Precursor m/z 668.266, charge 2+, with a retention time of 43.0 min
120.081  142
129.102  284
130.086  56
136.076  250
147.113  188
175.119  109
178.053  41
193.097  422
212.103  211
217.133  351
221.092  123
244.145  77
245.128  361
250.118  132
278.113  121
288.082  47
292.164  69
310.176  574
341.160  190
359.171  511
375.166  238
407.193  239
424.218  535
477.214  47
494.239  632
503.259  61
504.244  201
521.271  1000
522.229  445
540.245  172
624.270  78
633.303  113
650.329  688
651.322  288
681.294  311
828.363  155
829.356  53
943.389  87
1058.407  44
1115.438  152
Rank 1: GYGDDFGGYNDR, probability 99%
Molecular formula: C57H74N16O22; Monoisotopic mass: 1334.5164 Da; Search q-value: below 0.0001; Taxon: Nasonia vitripennis; Observed mass: 1334.517 Da
Fragment ions:
120.08: imm F
136.08: imm Y
175.12: y(1)
193.10: a(2)
221.09: b(2)
250.12: a(3)
278.11: b(3)
288.08: internal-GDD
624.27: y(5)
681.29: y(6)
828.36: y(7)
943.39: y(8)
1058.41: y(9)
1115.44: y(10)

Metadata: The sample was taken from Nasonia vitripennis. Proteins were digested with trypsin. For these measurements the instrument was Q Exactive HF.